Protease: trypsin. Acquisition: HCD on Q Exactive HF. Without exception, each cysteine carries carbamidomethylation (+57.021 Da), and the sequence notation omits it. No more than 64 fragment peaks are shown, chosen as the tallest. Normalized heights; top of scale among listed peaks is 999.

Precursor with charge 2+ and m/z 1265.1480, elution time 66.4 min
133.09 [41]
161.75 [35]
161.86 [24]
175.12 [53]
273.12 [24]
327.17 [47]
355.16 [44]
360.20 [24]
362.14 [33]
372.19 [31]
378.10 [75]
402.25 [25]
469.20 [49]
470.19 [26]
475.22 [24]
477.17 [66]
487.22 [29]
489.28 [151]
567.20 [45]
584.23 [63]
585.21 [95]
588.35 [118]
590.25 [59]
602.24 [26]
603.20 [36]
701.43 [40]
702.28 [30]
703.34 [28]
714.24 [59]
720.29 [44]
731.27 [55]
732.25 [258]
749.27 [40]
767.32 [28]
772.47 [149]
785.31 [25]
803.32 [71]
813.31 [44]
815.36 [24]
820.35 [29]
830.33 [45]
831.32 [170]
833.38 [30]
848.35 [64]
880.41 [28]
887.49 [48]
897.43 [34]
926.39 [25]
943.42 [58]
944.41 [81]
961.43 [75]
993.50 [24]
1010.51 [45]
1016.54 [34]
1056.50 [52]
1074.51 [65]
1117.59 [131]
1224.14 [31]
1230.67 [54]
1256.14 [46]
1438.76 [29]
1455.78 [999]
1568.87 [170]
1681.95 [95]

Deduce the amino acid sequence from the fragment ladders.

The precursor appears at m/z 1265.1480 with charge 2+; its neutral mass is 2528.281 Da.

For the y series, read from the C-terminus and start from water plus a proton (19.018):
y1 175.12: +156.10 = R
y3 402.25: +227.13 = a gap that may be A + R, or L/I + N, or Q + V (this step gives no order)
y4 489.28: +87.03 = S
y5 588.35: +99.07 = V
y6 701.43: +113.08 = L/I
y7 772.47: +71.04 = A
y8 887.49: +115.02 = D
y9 1016.54: +129.05 = E
y10 1117.59: +101.05 = T
y11 1230.67: +113.08 = L/I
y13 1455.78: +225.11 = a gap that may be P + Q (this step gives no order)
y14 1568.87: +113.09 = L/I
y15 1681.95: +113.08 = L/I
MH+ minus the last y ion: 847.34 = a gap of unknown composition

b ladder, starting at 1.007 for a proton, read from the N-terminus:
b? 273.12: +272.11 = a gap of unknown composition
b? 372.19: +99.07 = V
b? 487.22: +115.03 = D
b? 602.24: +115.02 = D
b? 749.27: +147.03 = M(+15.99)
b? 848.35: +99.08 = V
b? 961.43: +113.08 = L/I
b? 1074.51: +113.08 = L/I

Result: [272.11 Da]VDDM(+15.99)VLL[225.11 Da]LTEDALVS[227.13 Da]R, incomplete where a mass is shown. I and L are not distinguished.

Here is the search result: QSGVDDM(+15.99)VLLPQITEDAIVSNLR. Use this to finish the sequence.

272.11 = QSG (calculated 272.112)
225.11 = PQ (calculated 225.111)
227.13 = NL (calculated 227.127)
Total: 2528.279 Da calculated, 2528.281 Da from the precursor.

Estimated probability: 0.99
Annotation: 175.12 (y1), 402.25 (y3), 489.28 (y4), 588.35 (y5), 701.43 (y6), 772.47 (y7), 887.49 (y8), 1016.54 (y9), 1117.59 (y10), 1230.67 (y11), 1455.78 (y13), 1568.87 (y14), 1681.95 (y15), 273.12 (b3), 372.19 (b4), 487.22 (b5), 602.24 (b6), 749.27 (b7), 848.35 (b8), 961.43 (b9), 1074.51 (b10), 1438.76 (y13-NH3), 355.16 (b4-NH3), 469.20 (b5-H2O), 470.19 (b5-NH3), 584.23 (b6-H2O), 585.21 (b6-NH3), 731.27 (b7-H2O), 732.25 (b7-NH3), 830.33 (b8-H2O), 831.32 (b8-NH3), 897.43 (b9-CH4SO), 943.42 (b9-H2O), 944.41 (b9-NH3), 1010.51 (b10-CH4SO), 1056.50 (b10-H2O), 820.35 (a8), 1256.14 (precursor-H2O++), 360.20 (int(M(+15.99)VL)), 362.14 (int(DM(+15.99)V)), 378.10 (int(DDM(+15.99))), 475.22 (int(DM(+15.99)VL)), 477.17 (int(VDDM(+15.99)))